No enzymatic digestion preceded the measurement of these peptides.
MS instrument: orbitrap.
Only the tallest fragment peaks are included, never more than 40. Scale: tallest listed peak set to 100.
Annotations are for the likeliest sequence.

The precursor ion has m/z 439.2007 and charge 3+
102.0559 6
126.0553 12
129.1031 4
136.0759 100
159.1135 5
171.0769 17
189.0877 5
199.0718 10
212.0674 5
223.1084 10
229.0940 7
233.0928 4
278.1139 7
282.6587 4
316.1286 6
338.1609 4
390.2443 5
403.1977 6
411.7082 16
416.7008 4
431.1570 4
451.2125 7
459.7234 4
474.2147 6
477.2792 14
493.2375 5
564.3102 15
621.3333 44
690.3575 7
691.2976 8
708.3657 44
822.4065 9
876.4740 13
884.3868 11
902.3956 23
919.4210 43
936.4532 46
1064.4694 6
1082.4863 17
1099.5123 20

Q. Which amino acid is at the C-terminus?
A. Lysine (K)

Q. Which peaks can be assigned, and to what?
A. 390.2443 = y3, 477.2792 = y4, 564.3102 = y5, 282.6587 = y5^2, 621.3333 = y6, 708.3657 = y7, 822.4065 = y8, 411.7082 = y8^2, 936.4532 = y9, 1099.5123 = y10, 129.1031 = y1-H2O, 690.3575 = y7-H2O, 403.1977 = y8-NH3^2, 919.4210 = y9-NH3, 459.7234 = y9-H2O^2, 1082.4863 = y10-NH3, 199.0718 = b2-H2O, 102.0559 = a1, 189.0877 = a2, 229.0940 = NN internal, 278.1139 = YN internal, 136.0759 = Y immonium

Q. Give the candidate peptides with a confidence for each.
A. ESYNNSGSSSRK, 99%

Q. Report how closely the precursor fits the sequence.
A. The mass error is +0.2 ppm, as the calculated m/z is 439.2006.